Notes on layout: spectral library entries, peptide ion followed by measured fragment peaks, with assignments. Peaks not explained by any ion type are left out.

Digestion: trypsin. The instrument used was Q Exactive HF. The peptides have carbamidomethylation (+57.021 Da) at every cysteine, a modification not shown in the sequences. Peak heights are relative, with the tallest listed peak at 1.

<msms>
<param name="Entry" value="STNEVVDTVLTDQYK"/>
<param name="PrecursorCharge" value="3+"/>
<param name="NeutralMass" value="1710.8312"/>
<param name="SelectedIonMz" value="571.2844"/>
<mz>129.102 130.087 136.076 147.113 161.092 173.128 183.113 189.087 201.123 215.138 244.092 310.174 343.159 421.207 432.171 513.233 531.245 553.261 654.309 767.395</mz>
<ab>0.871 0.248 1.000 0.419 0.142 0.176 0.138 0.197 0.454 0.519 0.578 0.273 0.158 0.175 0.281 0.121 0.420 0.246 0.655 0.929</ab>
<annotation>"y_1-H2O" "y_1-NH3" "immonium Y" "y_1" "a_2" "int(TV-CO)" "int(TV-H2O)" "b_2" "int(TV)" "int(LT)" "int(NE)" "y_2" "int(NEV)" "y_3-NH3" "b_4" "b_5-H2O" "b_5" "y_4" "y_5" "y_6"</annotation>
</msms>
Match probability: 99%

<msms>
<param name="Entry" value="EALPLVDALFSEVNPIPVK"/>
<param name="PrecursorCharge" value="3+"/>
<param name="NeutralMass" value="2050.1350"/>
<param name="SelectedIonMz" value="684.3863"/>
<mz>147.112 173.092 183.076 201.087 228.170 246.179 282.180 286.137 300.154 310.211 314.168 325.186 343.233 425.240 496.276 524.299 553.369 667.411 738.404 766.479 809.431 895.509 982.548 1129.620</mz>
<ab>0.362 0.155 0.052 0.313 0.044 0.061 0.060 0.125 0.155 0.069 0.045 0.118 1.000 0.429 0.216 0.040 0.250 0.171 0.049 0.125 0.176 0.167 0.334 0.059</ab>
<annotation>"y_1" "a_2" "b_2-H2O" "b_2" "y_2-H2O" "y_2" "int(ALP)" "int(VDA)" "int(DAL)" "int(PLV)" "b_3" "int(NPI)" "y_3" "int(PLVD)" "int(PLVDA)" "b_5" "y_5" "y_6" "b_7" "y_7" "b_8" "y_8" "y_9" "y_10"</annotation>
</msms>
Match probability: 99%

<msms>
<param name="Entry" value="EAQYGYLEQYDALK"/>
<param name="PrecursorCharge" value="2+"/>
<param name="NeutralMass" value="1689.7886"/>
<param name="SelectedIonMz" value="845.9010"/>
<mz>129.102 130.086 136.075 147.112 157.134 173.092 183.076 185.128 187.071 193.097 200.102 201.087 215.139 221.091 240.097 242.186 243.133 249.159 258.108 260.196 264.134 277.154 279.096 292.129 300.155 301.151 311.134 329.145 331.234 334.175 349.149 350.134 371.191 384.153 406.198 407.153 421.169 446.261 463.219 474.195 478.190 531.216 534.255 536.199 609.325 719.373 720.350 736.852 737.381 848.416 866.423 979.507 1142.573 1199.589 1362.657</mz>
<ab>0.256 0.150 0.891 0.304 0.039 0.217 0.507 0.042 0.078 0.110 0.388 0.126 0.065 0.135 0.104 0.038 0.153 0.081 0.135 0.167 0.176 0.054 0.082 0.133 0.038 0.041 1.000 0.444 0.273 0.098 0.059 0.234 0.135 0.145 0.042 0.110 0.083 0.299 0.108 0.145 0.079 0.233 0.054 0.048 0.319 0.069 0.178 0.057 0.278 0.079 0.357 0.387 0.141 0.502 0.201</ab>
<annotation>"y_1-H2O" "y_1-NH3" "immonium Y" "y_1" "int(AL-CO)" "a_2" "b_2-H2O" "int(AL)" "int(DA)" "int(YG-CO)" "int(AQ)" "b_2" "int(LE-CO)" "int(YG)" "int(EQ-H2O)" "y_2-H2O" "int(LE)" "int(YL-CO)" "int(EQ)" "y_2" "int(QY-CO)" "int(YL)" "int(YD)" "int(QY)" "int(DAL)" "a_3" "b_3-H2O" "b_3" "y_3" "int(GYL)" "int(QYG)" "int(YDA)" "int(LEQ)" "int(YGY)" "int(YLE)" "int(QYD)" "int(EQY)" "y_4" "int(GYLE)" "b_4-H2O" "int(QYDA)" "b_5-H2O" "int(YLEQ)" "int(EQYD)" "y_5" "y_6-H2O" "y_6-NH3" "y_12-H2O++" "y_6" "y_7-H2O" "y_7" "y_8" "y_9" "y_10" "y_11"</annotation>
</msms>
Match probability: 99%

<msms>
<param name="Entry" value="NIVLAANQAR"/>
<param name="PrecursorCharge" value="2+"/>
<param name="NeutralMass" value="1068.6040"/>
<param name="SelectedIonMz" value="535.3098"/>
<mz>84.045 86.097 87.056 101.071 158.093 175.119 200.139 228.134 246.155 310.175 327.203 559.294 630.331 743.414 806.443 842.483</mz>
<ab>0.112 0.873 0.060 0.056 0.070 0.235 1.000 0.391 0.043 0.037 0.160 0.106 0.206 0.290 0.021 0.268</ab>
<annotation>"immonium Q-NH3" "immonium L/I" "a_1" "immonium Q" "y_1-NH3" "y_1" "a_2" "b_2" "y_2" "b_3-NH3" "b_3" "y_5" "y_6" "y_7" "b_8-H2O" "y_8"</annotation>
</msms>
Match probability: 99%

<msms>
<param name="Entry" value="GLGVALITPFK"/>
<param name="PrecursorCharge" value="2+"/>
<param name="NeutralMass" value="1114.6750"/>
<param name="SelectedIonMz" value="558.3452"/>
<mz>84.081 86.097 120.081 121.086 129.102 130.086 143.118 147.113 157.097 157.133 171.113 185.128 187.144 197.129 199.107 199.180 200.139 215.138 217.134 227.175 228.134 245.128 284.197 294.180 298.212 299.207 327.204 341.217 346.175 391.233 399.258 474.267 492.280 718.451 789.487 945.566</mz>
<ab>0.091 1.000 0.194 0.014 0.368 0.080 0.437 0.162 0.057 0.055 0.238 0.054 0.019 0.021 0.018 0.052 0.016 0.040 0.090 0.017 0.321 0.083 0.021 0.083 0.016 0.092 0.016 0.020 0.014 0.416 0.016 0.015 0.155 0.074 0.160 0.051</ab>
<annotation>"immonium K-NH3" "immonium L/I" "immonium F" "immonium F isotope" "y_1-H2O" "y_1-NH3" "a_2" "y_1" "int(GV)" "int(AL-CO)" "b_2" "int(AL)" "int(IT-CO)" "int(IT-H2O)" "int(TP)" "int(LI-CO)" "a_3" "int(IT)" "int(PF-CO)" "int(LI)" "b_3" "int(PF)" "int(VAL)" "y_2" "int(ALI)" "a_4" "b_4" "int(LGVA)" "int(TPF)" "y_3" "int(ALIT)" "y_4-H2O" "y_4" "y_6" "y_7" "y_9"</annotation>
</msms>
Match probability: 99%